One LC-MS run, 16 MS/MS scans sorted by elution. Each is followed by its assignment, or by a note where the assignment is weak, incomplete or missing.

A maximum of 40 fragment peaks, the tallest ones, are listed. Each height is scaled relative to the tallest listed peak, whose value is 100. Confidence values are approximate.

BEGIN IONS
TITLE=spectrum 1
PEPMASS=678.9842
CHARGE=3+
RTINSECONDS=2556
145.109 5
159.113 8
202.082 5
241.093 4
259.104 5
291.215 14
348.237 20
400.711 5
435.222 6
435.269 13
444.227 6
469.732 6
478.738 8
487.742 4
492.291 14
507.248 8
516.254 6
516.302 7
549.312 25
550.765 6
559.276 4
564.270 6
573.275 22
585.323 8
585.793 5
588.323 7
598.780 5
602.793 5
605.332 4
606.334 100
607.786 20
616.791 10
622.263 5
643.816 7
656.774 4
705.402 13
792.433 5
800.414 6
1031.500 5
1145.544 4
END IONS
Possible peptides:
- [iTRAQ4plex]-RTNS[Phospho]TGGSSGNSVGGGSGK[iTRAQ4plex]: 60%
- [iTRAQ4plex]-RTNST[Phospho]GGSSGNSVGGGSGK[iTRAQ4plex]: 35%
The peaks do not settle the modification site.
Fragment ions (top candidate): cleaved tag = 145.109 | internal-NS = 202.082 | internal-SGN-H2O = 241.093 | internal-SGN = 259.104 | y1 = 291.215 | y2 = 348.237 | b7-H3PO4(2+) = 400.711 | y3 = 435.269 | b8-H3PO4(2+) = 444.227 | b9-H3PO4(2+) = 487.742 | y4 = 492.291 | b10-H3PO4(2+) = 516.254 | b3 = 516.302 | y5 = 549.312 | b11-H3PO4(2+) = 573.275 | b4-H3PO4 = 585.323 | y6-H2O = 588.323 | y6 = 606.334 | b12-H3PO4(2+) = 616.791 | b11(2+) = 622.263 | b12-H2O(2+) = 656.774 | y7 = 705.402 | y8 = 792.433 | b7-H3PO4 = 800.414 | b10-H3PO4 = 1031.500 | b11-H3PO4 = 1145.544

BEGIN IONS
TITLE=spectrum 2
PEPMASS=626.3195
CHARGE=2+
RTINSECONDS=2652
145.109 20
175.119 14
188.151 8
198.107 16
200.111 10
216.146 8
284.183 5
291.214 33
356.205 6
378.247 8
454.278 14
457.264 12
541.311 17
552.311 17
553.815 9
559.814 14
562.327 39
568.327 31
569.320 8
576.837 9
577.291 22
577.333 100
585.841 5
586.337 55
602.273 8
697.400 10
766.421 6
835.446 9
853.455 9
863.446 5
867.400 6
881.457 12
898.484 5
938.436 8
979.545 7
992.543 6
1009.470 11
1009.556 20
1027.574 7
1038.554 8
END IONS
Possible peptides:
- [iTRAQ4plex]-RSS[Phospho]GVSYK[iTRAQ4plex]: 85%
- [iTRAQ4plex]-RS[Phospho]SGVSYK[iTRAQ4plex]: 10%
The peaks do not settle the modification site.
Fragment ions (top candidate): cleaved tag = 145.109 | y1 = 291.214 | y2 = 454.278 | b3-H3PO4 = 457.264 | y3 = 541.311 | prec-H3PO4(2+) = 577.333 | y5 = 697.400 | y6-H3PO4 = 766.421 | y7-H3PO4 = 853.455 | b7-H3PO4 = 863.446

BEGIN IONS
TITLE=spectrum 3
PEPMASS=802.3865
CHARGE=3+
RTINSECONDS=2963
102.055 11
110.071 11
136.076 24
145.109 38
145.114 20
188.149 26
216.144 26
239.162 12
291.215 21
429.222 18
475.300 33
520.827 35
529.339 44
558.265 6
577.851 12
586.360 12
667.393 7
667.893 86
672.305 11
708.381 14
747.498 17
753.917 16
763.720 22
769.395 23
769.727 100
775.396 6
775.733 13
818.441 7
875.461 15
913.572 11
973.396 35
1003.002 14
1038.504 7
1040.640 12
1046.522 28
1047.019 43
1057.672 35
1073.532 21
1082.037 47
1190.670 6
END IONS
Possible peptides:
- [iTRAQ4plex]-ASGS[Phospho]ENEGDYNPGRK[iTRAQ4plex]PSK[iTRAQ4plex]: 85%
- [iTRAQ4plex]-AS[Phospho]GSENEGDYNPGRK[iTRAQ4plex]PSK[iTRAQ4plex]: 15%
The peaks do not settle the modification site.
Fragment ions (top candidate): imm(E) = 102.055 | imm(Y) = 136.076 | cleaved tag = 145.109 | a1 = 188.149 | b1 = 216.144 | y1 = 291.215 | b4-H3PO4 = 429.222 | y3 = 475.300 | y7-NH3(2+) = 520.827 | y7(2+) = 529.339 | b5-H3PO4 = 558.265 | y8-NH3(2+) = 577.851 | y8(2+) = 586.360 | y9(2+) = 667.893 | b6-H3PO4 = 672.305 | y4 = 747.498 | y11(2+) = 753.917 | prec-H3PO4(3+) = 769.727 | y12(2+) = 818.441 | y13(2+) = 875.461 | b9-H3PO4 = 973.396 | y16-H3PO4(2+) = 1003.002 | y7-NH3 = 1040.640 | y17-H3PO4(2+) = 1046.522 | y17-H3PO4(2+)+i = 1047.019 | y7 = 1057.672

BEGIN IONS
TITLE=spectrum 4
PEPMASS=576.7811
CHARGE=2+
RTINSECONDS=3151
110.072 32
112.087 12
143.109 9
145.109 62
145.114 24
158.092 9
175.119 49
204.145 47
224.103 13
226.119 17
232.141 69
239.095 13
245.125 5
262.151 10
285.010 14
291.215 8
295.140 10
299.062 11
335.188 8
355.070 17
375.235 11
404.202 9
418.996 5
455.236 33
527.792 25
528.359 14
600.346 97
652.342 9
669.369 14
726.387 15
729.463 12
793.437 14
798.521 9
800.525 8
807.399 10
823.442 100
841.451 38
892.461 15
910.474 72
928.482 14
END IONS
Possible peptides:
- [iTRAQ4plex]-SPGS[Phospho]PQLSR: 99%
Fragment ions: imm(R-NH3) = 112.087 | cleaved tag = 145.109 | y1-NH3 = 158.092 | y1 = 175.119 | a1 = 204.145 | internal-PQ = 226.119 | b1 = 232.141 | y2-NH3 = 245.125 | y2 = 262.151 | y6-H3PO4(2+) = 335.188 | y3 = 375.235 | b4-H3PO4 = 455.236 | prec-H3PO4(2+) = 527.792 | y5 = 600.346 | y6-H3PO4 = 669.369 | y7-H3PO4 = 726.387 | b7-H3PO4 = 793.437 | y8-H3PO4 = 823.442

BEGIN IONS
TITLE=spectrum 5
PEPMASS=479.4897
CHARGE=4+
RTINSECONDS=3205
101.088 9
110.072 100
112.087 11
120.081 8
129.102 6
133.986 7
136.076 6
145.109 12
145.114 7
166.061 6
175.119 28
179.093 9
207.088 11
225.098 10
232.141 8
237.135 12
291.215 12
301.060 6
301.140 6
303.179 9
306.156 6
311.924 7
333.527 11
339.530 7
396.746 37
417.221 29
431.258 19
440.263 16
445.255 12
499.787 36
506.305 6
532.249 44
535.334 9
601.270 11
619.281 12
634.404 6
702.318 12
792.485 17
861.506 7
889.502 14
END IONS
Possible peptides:
- [iTRAQ4plex]-SANDSTVHS[Phospho]PFTK[iTRAQ4plex]R: 99%
Fragment ions: imm(H) = 110.072 | imm(R-NH3) = 112.087 | imm(F) = 120.081 | cleaved tag = 145.109 | y1 = 175.119 | b1 = 232.141 | internal-VH = 237.135 | b2 = 303.179 | y5(2+) = 396.746 | b3 = 417.221 | y6-H3PO4(2+) = 431.258 | y7-H3PO4(2+) = 499.787 | b4 = 532.249 | b5-H2O = 601.270 | b5 = 619.281 | b6-H2O = 702.318 | y5 = 792.485 | y6-H3PO4 = 861.506

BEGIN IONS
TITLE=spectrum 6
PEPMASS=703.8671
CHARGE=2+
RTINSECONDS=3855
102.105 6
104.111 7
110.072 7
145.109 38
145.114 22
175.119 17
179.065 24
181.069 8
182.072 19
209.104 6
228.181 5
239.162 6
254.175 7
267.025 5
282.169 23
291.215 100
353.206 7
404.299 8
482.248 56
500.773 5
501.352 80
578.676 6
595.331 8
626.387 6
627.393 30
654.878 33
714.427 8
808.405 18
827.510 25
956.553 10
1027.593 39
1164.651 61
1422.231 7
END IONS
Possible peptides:
- [iTRAQ4plex]-HAELSGS[Phospho]PLK[iTRAQ4plex]: 98%
Fragment ions: imm(H) = 110.072 | cleaved tag = 145.109 | a1 = 254.175 | b1 = 282.169 | y1 = 291.215 | b2 = 353.206 | y2 = 404.299 | b3 = 482.248 | y3 = 501.352 | b4 = 595.331 | y5-H3PO4 = 627.393 | prec-H3PO4(2+) = 654.878 | y6-H3PO4 = 714.427 | b7-H3PO4 = 808.405 | y7-H3PO4 = 827.510 | y8-H3PO4 = 956.553 | y9-H3PO4 = 1027.593

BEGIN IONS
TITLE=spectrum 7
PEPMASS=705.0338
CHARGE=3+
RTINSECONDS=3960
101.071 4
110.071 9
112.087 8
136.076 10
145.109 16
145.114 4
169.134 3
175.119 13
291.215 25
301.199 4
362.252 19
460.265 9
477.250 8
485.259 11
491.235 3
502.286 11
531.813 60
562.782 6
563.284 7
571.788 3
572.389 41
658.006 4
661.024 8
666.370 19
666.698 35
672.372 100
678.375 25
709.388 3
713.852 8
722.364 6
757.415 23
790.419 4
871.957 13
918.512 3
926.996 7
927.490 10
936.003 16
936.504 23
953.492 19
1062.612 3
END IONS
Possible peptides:
- [iTRAQ4plex]-SNRPVS[Phospho]ADGNYRPLAK[iTRAQ4plex]: 90%
Fragment ions: imm(R-NH3) = 112.087 | imm(Y) = 136.076 | cleaved tag = 145.109 | y1 = 291.215 | y2 = 362.252 | b8-H3PO4(2+) = 477.250 | b3-NH3 = 485.259 | internal-GNYR = 491.235 | b3 = 502.286 | y8(2+) = 531.813 | b10-H3PO4(2+) = 562.782 | b10-H3PO4(2+)+i = 563.284 | y4 = 572.389 | prec-H3PO4(3+) = 672.372 | b12-H3PO4(2+) = 722.364 | y13-H3PO4(2+) = 757.415 | b8-H3PO4 = 953.492 | y8 = 1062.612

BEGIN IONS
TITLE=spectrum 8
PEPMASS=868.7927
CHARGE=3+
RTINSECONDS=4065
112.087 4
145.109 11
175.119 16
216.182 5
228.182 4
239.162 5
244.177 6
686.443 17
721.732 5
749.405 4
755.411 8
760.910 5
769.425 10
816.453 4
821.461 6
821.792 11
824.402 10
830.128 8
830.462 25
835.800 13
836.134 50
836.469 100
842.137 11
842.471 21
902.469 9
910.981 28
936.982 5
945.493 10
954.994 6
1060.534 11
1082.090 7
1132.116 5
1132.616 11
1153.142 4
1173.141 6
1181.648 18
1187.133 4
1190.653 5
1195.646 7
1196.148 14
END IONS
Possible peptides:
- [iTRAQ4plex]-VTK[iTRAQ4plex]S[Phospho]PGETSK[iTRAQ4plex]PRPFAGGGYR: 90%
Fragment ions: imm(R-NH3) = 112.087 | cleaved tag = 145.109 | y1 = 175.119 | a1 = 216.182 | b1 = 244.177 | b4-H3PO4 = 686.443 | b10-H2O(2+) = 755.411 | y13-NH3(2+) = 760.910 | y13(2+) = 769.425 | y8 = 824.402 | prec-H3PO4(3+) = 836.134 | prec-H3PO4(3+)+i = 836.469 | y16-NH3(2+) = 902.469 | y16(2+) = 910.981 | y17-H3PO4(2+) = 945.493 | y10-NH3 = 1060.534 | y19-H3PO4(2+) = 1132.116 | y19-H3PO4(2+)+i = 1132.616

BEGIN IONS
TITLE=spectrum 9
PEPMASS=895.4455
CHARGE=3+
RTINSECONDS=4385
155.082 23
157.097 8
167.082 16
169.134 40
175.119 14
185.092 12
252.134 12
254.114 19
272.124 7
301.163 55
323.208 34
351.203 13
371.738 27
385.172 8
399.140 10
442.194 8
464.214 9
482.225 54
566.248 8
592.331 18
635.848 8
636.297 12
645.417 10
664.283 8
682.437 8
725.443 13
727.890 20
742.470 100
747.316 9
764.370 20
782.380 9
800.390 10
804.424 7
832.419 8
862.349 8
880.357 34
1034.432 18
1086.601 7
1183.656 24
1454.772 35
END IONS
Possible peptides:
- [iTRAQ4plex]-SS[Phospho]PPATDPGPVPSSPSQEPPTK[iTRAQ4plex]R: 80%
- [iTRAQ4plex]-S[Phospho]SPPATDPGPVPSSPSQEPPTK[iTRAQ4plex]R: 15%
The peaks do not settle the modification site.
Fragment ions (top candidate): internal-PG = 155.082 | internal-PS-CO = 157.097 | internal-PS-H2O = 167.082 | y1 = 175.119 | internal-PS = 185.092 | internal-PGP = 252.134 | internal-PSS-H2O = 254.114 | internal-PSS = 272.124 | b2-H3PO4 = 301.163 | y4(2+) = 323.208 | internal-PGPV = 351.203 | y5(2+) = 371.738 | internal-PATD = 385.172 | b2 = 399.140 | internal-PSQE = 442.194 | internal-PPATD = 482.225 | y9(2+) = 592.331 | y10(2+) = 635.848 | internal-PSQEPP = 636.297 | y4 = 645.417 | b5 = 664.283 | y5-NH3 = 725.443 | y12(2+) = 727.890 | y5 = 742.470 | b6-H2O = 747.316 | b7-H3PO4 = 782.380 | b7-H2O = 862.349 | b7 = 880.357 | b9 = 1034.432 | y8 = 1086.601 | y9 = 1183.656 | y12 = 1454.772

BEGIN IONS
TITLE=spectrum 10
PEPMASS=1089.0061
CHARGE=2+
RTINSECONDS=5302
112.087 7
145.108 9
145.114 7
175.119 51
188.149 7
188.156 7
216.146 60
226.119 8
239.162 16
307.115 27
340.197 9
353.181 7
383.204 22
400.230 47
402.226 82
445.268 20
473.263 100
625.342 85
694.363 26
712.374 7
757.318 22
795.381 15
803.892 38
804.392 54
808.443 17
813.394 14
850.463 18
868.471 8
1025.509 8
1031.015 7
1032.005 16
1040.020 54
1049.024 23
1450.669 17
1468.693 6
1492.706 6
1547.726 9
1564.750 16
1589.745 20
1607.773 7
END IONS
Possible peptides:
- [iTRAQ4plex]-AWAPPASSMADRS[Phospho]PQPQR: 60%
- [iTRAQ4plex]-AWAPPAS[Phospho]SMADRSPQPQR: 15%
- [iTRAQ4plex]-AWAPPASS[Phospho]MADRSPQPQR: 10%
The peaks do not settle the modification site.
Fragment ions (top candidate): imm(R-NH3) = 112.087 | cleaved tag = 145.108 | y1 = 175.119 | a1 = 188.149 | b1 = 216.146 | internal-PQ = 226.119 | internal-PPAS = 353.181 | y3-NH3 = 383.204 | y3 = 400.230 | b2 = 402.226 | a3 = 445.268 | b3 = 473.263 | y5 = 625.342 | y6-H3PO4 = 694.363 | y15-H3PO4(2+) = 803.892 | y15-H3PO4(2+)+i = 804.392 | y7-H3PO4 = 850.463 | b9-H2O = 1025.509 | prec-H3PO4(2+) = 1040.020

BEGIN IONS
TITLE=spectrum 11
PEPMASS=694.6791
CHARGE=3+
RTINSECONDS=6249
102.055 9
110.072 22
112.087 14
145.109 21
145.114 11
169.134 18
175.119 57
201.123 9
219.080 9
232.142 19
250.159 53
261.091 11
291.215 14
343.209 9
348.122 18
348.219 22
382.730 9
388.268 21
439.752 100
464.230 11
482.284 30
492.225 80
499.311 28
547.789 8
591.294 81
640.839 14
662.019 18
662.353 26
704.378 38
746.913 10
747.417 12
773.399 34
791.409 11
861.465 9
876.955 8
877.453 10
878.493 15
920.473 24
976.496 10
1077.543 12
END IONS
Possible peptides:
- [iTRAQ4plex]-SMEVLSVTDGGS[Phospho]PVPARR: 99%
Fragment ions: imm(E) = 102.055 | imm(R-NH3) = 112.087 | cleaved tag = 145.109 | y1 = 175.119 | internal-LS = 201.123 | b1 = 232.142 | y4(2+) = 250.159 | internal-ME = 261.091 | y6(2+) = 348.219 | y7-H3PO4(2+) = 382.730 | y9-H3PO4(2+) = 439.752 | a3 = 464.230 | y4-NH3 = 482.284 | b3 = 492.225 | y4 = 499.311 | y11-H3PO4(2+) = 547.789 | b4 = 591.294 | y13-H3PO4(2+) = 640.839 | prec-H3PO4(3+) = 662.019 | prec-H3PO4(3+)+i = 662.353 | b5 = 704.378 | y15-H3PO4(2+) = 746.913 | y15-H3PO4(2+)+i = 747.417 | b6-H2O = 773.399 | b6 = 791.409 | y17-H3PO4(2+) = 876.955 | y17-H3PO4(2+)+i = 877.453 | y9-H3PO4 = 878.493

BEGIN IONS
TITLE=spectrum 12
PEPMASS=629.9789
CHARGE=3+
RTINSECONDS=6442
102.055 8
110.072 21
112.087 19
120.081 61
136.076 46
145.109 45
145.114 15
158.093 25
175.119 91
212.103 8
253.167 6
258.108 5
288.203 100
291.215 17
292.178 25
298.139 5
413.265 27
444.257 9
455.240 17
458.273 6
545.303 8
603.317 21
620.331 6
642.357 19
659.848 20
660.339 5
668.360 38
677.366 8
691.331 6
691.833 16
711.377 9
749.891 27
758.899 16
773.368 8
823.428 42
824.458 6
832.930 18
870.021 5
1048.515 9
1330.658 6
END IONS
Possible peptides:
- [iTRAQ4plex]-FYPNSGRLS[Phospho]GPAELR: 95%
Fragment ions: imm(E) = 102.055 | imm(R-NH3) = 112.087 | imm(F) = 120.081 | imm(Y) = 136.076 | cleaved tag = 145.109 | y1-NH3 = 158.093 | y1 = 175.119 | internal-PN = 212.103 | y2 = 288.203 | b1 = 292.178 | internal-PAE = 298.139 | b2 = 455.240 | b10-H3PO4(2+) = 603.317 | y6 = 642.357 | y13-H3PO4(2+) = 668.360 | y7-H3PO4 = 711.377 | y14-H3PO4(2+) = 749.891 | y8-H3PO4 = 824.458

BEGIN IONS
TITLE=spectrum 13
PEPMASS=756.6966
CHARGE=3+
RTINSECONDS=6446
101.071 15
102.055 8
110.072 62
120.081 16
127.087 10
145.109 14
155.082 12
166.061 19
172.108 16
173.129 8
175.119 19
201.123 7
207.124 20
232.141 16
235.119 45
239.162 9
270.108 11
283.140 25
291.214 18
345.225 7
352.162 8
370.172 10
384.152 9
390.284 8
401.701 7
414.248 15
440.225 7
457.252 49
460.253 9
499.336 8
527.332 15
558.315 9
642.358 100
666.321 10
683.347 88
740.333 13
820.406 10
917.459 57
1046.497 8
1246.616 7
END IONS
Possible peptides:
- [iTRAQ4plex]-SLS[Phospho]LDPGQSLEPHPEGPQR: 99%
Fragment ions: imm(Q) = 101.071 | imm(E) = 102.055 | imm(H) = 110.072 | internal-PG-CO = 127.087 | cleaved tag = 145.109 | internal-PG = 155.082 | internal-SL-CO = 173.129 | y1 = 175.119 | internal-SL = 201.123 | internal-PH-CO = 207.124 | b1 = 232.141 | internal-PH = 235.119 | internal-DPG = 270.108 | internal-PGQ = 283.140 | b2 = 345.225 | internal-PGQS = 370.172 | y7-H2O(2+) = 401.701 | b3-H3PO4 = 414.248 | y4-NH3 = 440.225 | y4 = 457.252 | b4-H3PO4 = 527.332 | b5-H3PO4 = 642.358 | y6-NH3 = 666.321 | y6 = 683.347 | b5 = 740.333 | y7 = 820.406 | y8 = 917.459 | y9 = 1046.497 | y11 = 1246.616

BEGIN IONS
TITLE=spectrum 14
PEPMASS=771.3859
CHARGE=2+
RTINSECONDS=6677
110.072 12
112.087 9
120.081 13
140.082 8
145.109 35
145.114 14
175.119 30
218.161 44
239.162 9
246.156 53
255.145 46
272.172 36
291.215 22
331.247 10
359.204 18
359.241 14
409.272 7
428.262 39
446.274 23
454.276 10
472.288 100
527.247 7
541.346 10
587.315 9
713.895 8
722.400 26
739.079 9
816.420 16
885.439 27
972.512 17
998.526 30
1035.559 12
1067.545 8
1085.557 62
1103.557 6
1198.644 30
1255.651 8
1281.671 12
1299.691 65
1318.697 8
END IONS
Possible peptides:
- [iTRAQ4plex]-TLSIS[Phospho]TQDLSPR: 95%
Fragment ions: imm(R-NH3) = 112.087 | cleaved tag = 145.109 | y1 = 175.119 | a1 = 218.161 | b1 = 246.156 | y2-NH3 = 255.145 | y2 = 272.172 | a2 = 331.247 | y3 = 359.204 | b2 = 359.241 | b3-H2O = 428.262 | b3 = 446.274 | y4-H2O = 454.276 | y4 = 472.288 | b4-H2O = 541.346 | y5 = 587.315 | prec-H3PO4(2+) = 722.400 | y7 = 816.420 | y8-H3PO4 = 885.439 | b8-H3PO4 = 972.512 | y9-H3PO4 = 998.526 | y10-H3PO4 = 1085.557 | y11-H3PO4 = 1198.644

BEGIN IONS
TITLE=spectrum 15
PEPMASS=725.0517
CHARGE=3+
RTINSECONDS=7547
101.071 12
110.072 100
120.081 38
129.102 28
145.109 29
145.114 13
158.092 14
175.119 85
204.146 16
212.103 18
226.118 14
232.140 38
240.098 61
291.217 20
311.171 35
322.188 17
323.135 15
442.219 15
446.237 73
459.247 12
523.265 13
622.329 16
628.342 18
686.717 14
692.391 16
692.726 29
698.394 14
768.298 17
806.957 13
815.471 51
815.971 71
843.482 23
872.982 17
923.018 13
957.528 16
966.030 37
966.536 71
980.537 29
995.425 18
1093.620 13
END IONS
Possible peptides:
- [iTRAQ4plex]-SVDIS[Phospho]PTRLHSLALHFR: 95%
Fragment ions: imm(H) = 110.072 | imm(F) = 120.081 | cleaved tag = 145.109 | y1-NH3 = 158.092 | y1 = 175.119 | a1 = 204.146 | b1 = 232.140 | y2 = 322.188 | y3-NH3 = 442.219 | b3 = 446.237 | y3 = 459.247 | b5-H3PO4 = 628.342 | prec-H3PO4(3+) = 692.391 | prec-H3PO4(3+)+i = 692.726 | y14-H3PO4(2+) = 815.471 | y14-H3PO4(2+)+i = 815.971 | y7 = 843.482 | y15-H3PO4(2+) = 872.982 | y8 = 980.537 | y9 = 1093.620

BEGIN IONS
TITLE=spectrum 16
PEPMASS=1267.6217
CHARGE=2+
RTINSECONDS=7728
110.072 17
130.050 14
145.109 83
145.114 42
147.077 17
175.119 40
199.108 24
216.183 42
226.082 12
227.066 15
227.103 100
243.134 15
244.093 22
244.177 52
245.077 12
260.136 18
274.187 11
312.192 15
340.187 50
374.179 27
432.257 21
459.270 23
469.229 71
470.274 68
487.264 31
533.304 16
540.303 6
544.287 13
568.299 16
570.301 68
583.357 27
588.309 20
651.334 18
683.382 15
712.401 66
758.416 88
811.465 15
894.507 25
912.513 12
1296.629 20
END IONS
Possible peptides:
- [iTRAQ4plex]-VPEIEVTVEGPNNSS[Phospho]PQTSAVR: 85%
- [iTRAQ4plex]-VPEIEVTVEGPNNS[Phospho]SPQTSAVR: 15%
The peaks do not settle the modification site.
Fragment ions (top candidate): cleaved tag = 145.109 | y1 = 175.119 | a1 = 216.183 | b1 = 244.177 | y2 = 274.187 | internal-PEI = 340.187 | y4 = 432.257 | internal-PEIE = 469.229 | b3 = 470.274 | y5 = 533.304 | internal-PEIEV = 568.299 | b4 = 583.357 | b5 = 712.401 | y7 = 758.416 | b6 = 811.465 | b7-H2O = 894.507 | b7 = 912.513 | y13-H3PO4 = 1296.629

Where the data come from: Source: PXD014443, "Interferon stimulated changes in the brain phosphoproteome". The specimen is from Mus musculus. Sample details: material: primary astrocytes; extract: singly phosphorylated peptides; fraction: 2. The protease here was trypsin. Spectra were acquired on Q Exactive.